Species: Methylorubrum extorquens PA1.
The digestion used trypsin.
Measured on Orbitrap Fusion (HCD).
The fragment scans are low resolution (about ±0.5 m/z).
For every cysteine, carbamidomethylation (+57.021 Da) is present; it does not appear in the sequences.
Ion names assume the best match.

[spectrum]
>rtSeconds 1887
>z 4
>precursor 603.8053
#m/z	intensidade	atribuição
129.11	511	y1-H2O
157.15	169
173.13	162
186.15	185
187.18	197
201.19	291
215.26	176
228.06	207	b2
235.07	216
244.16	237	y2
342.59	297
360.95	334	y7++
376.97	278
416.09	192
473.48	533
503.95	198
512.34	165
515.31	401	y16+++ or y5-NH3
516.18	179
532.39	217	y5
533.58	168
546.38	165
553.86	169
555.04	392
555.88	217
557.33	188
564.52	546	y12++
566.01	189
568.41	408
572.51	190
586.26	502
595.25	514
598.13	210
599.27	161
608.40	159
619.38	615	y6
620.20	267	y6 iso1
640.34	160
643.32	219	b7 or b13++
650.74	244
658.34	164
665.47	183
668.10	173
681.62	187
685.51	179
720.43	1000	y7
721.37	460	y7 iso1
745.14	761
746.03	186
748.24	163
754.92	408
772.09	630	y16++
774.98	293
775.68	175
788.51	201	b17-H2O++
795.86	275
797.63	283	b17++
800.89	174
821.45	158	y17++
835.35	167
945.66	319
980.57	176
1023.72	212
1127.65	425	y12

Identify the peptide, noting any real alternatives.
1) LNSAGAEQVTGKEPPGGVTSSNSPK | 0.99

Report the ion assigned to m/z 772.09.
The peak at m/z 772.09 is y16++: the last 16 residues (TGKEPPGGVTSSNSPK), charge 2+.

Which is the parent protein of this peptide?
Uncharacterized protein (BK022_10110, A0A1S1P6R5), residues 36 to 60 (shared; other genes: 1).